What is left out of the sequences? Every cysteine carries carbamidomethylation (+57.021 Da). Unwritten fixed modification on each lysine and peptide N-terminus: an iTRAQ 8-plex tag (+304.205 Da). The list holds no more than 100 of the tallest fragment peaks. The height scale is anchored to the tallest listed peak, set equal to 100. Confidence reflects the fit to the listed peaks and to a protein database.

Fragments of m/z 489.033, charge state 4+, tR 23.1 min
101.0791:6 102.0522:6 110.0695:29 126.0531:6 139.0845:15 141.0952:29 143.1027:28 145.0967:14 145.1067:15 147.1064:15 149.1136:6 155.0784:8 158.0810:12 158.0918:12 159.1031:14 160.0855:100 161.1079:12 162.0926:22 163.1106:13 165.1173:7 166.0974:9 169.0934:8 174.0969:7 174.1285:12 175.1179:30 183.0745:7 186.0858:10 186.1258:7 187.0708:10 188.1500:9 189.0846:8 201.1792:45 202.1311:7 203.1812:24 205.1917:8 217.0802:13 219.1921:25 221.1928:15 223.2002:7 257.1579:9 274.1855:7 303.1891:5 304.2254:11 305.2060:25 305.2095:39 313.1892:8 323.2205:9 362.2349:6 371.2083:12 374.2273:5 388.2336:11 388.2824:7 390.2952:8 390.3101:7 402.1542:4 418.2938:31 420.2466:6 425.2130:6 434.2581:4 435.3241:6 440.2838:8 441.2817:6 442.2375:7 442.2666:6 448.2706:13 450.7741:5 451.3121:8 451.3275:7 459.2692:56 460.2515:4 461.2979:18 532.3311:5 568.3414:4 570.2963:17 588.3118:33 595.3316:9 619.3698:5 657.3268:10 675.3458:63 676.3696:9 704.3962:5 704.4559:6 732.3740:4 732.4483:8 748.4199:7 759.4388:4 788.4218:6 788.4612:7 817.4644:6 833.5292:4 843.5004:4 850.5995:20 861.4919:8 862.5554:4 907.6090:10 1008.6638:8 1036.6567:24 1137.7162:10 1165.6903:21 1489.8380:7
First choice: IKGEELSEANVR
Estimated confidence: very high, 99%
Could also be: none
Modified residues: only the fixed ones; Chemical formula: C70[13C]14H145N23[15N]2O27; Calculated monoisotopic mass: 1952.1152 Da; Cleavages seen: 11 of 11; From protein: Dynactin subunit 1 (Dctn1, O08788); Position in protein: 961-972; Organism: Mus musculus; Precursor neutral mass: 1952.103 Da; Residues the ladder does not order: none
Peak annotations:
* 158.0918 = y1-NH3
* 175.1179 = y1
* 257.1579 = y2-NH3
* 274.1855 = y2
* 305.2095 = tag ion
* 371.2083 = y3-NH3
* 388.2336 = y3
* 390.2952 = a1
* 418.2938 = b1
* 442.2375 = y4-NH3
* 459.2692 = y4
* 570.2963 = y5-H2O
* 588.3118 = y5
* 619.3698 = KGE internal
* 657.3268 = y6-H2O
* 675.3458 = y6
* 788.4218 = y7
* 850.5995 = b2
* 907.6090 = b3
* 1008.6638 = a4
* 1036.6567 = b4
* 1165.6903 = b5

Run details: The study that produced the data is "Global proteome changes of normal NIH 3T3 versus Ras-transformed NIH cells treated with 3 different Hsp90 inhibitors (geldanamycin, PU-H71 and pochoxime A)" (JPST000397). Species: Mus musculus. Sample details: material: cultured fibroblast cells; time: 24 h treatment; medium: DMEM with 10% fetal bovine serum; mixed in run: normal NIH-3T3 and Ras-transformed NIH-3T3 cells treated with vehicle (DMSO), geldanamycin, PU-H71 or pochoxime A. Proteins were subjected to digestion with trypsin. Note that the instrument was TripleTOF 5600.